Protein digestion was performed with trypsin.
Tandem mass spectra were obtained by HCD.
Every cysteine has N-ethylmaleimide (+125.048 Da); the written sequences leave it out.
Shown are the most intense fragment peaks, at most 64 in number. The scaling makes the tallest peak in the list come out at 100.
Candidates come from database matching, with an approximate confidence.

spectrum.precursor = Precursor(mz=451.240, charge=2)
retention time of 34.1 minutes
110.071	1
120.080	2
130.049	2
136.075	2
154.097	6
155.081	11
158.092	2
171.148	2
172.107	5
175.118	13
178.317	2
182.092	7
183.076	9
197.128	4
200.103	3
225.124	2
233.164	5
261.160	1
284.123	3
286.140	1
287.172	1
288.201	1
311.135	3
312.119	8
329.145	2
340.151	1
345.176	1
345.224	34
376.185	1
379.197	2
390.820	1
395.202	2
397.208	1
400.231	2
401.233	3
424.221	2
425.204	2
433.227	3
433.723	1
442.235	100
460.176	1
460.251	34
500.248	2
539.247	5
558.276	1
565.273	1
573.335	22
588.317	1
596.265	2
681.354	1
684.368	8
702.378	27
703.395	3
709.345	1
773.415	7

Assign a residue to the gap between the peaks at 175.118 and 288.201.
The distance between the peaks is 113.083, which fits the residue mass of leucine or isoleucine (L/I), 113.084.

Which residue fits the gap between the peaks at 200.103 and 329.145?
The residue mass of glutamate (E) is 129.043, which matches the gap of 129.042.

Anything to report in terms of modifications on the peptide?
The answer is no.

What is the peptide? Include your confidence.
QAELDGLR
Assignment confidence: confident
Competing matches: nothing close

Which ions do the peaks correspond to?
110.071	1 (none)
120.080	2 (none)
130.049	2 (none)
136.075	2 (none)
154.097	6 (none)
155.081	11 (none)
158.092	2 (y1-NH3+)
171.148	2 (none)
172.107	5 (a2+)
175.118	13 (y1+)
178.317	2 (none)
182.092	7 (b2-H2O+)
183.076	9 (b2-NH3+)
197.128	4 (none)
200.103	3 (b2+)
225.124	2 (none)
233.164	5 (none)
261.160	1 (none)
284.123	3 (none)
286.140	1 (int. LDG)
287.172	1 (y5++)
288.201	1 (y2+)
311.135	3 (b3-H2O+)
312.119	8 (b3-NH3+)
329.145	2 (b3+)
340.151	1 (none)
345.176	1 (none)
345.224	34 (y3+)
376.185	1 (none)
379.197	2 (none)
390.820	1 (none)
395.202	2 (none)
397.208	1 (none)
400.231	2 (none)
401.233	3 (none)
424.221	2 (b4-H2O+)
425.204	2 (b4-NH3+)
433.227	3 (none)
433.723	1 (none)
442.235	100 (none)
460.176	1 (none)
460.251	34 (y4+)
500.248	2 (none)
539.247	5 (b5-H2O+)
558.276	1 (none)
565.273	1 (none)
573.335	22 (y5+)
588.317	1 (none)
596.265	2 (b6-H2O+)
681.354	1 (none)
684.368	8 (y6-H2O+)
702.378	27 (y6+)
703.395	3 (none)
709.345	1 (b7-H2O+)
773.415	7 (y7+)

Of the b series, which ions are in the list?
b2 and b3.

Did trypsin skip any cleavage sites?
No missed cleavages.

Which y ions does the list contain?
y1, y2, y3, y4, y5, y6 and y7.

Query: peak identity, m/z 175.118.
The peak at m/z 175.118 is the ion y1+, which here means the last residue (R), charge 1+.